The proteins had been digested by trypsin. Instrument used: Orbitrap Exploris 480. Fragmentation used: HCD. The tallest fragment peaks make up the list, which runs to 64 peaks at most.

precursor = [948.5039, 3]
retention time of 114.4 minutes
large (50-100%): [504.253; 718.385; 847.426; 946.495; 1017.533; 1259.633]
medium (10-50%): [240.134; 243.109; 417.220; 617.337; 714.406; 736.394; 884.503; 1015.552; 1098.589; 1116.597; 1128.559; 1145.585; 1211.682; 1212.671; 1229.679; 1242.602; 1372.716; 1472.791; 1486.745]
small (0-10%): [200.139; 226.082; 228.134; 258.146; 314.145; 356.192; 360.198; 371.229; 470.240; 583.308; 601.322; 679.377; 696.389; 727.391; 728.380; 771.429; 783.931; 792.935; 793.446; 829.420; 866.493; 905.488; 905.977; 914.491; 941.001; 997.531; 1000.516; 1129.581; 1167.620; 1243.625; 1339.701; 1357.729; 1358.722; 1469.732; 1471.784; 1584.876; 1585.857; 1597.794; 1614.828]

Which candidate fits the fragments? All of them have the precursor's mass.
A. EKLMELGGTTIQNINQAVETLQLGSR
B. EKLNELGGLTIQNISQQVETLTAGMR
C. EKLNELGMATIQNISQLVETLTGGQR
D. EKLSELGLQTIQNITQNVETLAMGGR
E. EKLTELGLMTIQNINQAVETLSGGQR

Selected: E, EKLTELGLMTIQNINQAVETLSGGQR. Ion matches (b and y): 4 for A, 5 for B, 7 for C, 4 for D and 28 for E.

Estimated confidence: 99%
Peak labels:
- 847.426: y8
- 946.495: y9
- 1017.533: y10
- 1259.633: y12
- 718.385: y7
- 504.253: y5
- 617.337: y6
- 417.220: y4
- 1145.585: y11
- 243.109: QN internal
- 1242.602: y12-17
- 1116.597: b10
- 1486.745: y14
- 714.406: b6
- 1015.552: b9
- 884.503: b8
- 1128.559: y11-17
- 240.134: b2-18
- 1229.679: b11
- 1098.589: b10-18
- 1372.716: y13
- 1211.682: b11-18
- 1472.791: b13 isotope
- 736.394: b13^2+
- 829.420: y8-18
- 371.229: b3
- 771.429: b7
- 941.001: b17-17^2+
- 314.145: NQA internal
- 356.192: IQN internal
- 696.389: b6-18
- 360.198: y3
- 228.134: NI internal
- 1471.784: b13
- 866.493: b8-18
- 1597.794: y15-17
- 1614.828: y15
- 783.931: b14-18^2+
- 792.935: b14^2+
- 905.488: y25^3+
- 997.531: b9-18
- 905.977: y17-18^2+
- 1357.729: b12
- 601.322: b5
- 1469.732: y14-17
- 200.139: NI-28 internal
- 258.146: b2
- 1584.876: b14
- 679.377: b12^2+
- 727.391: b13-18^2+
- 583.308: b5-18
- 1000.516: y10-17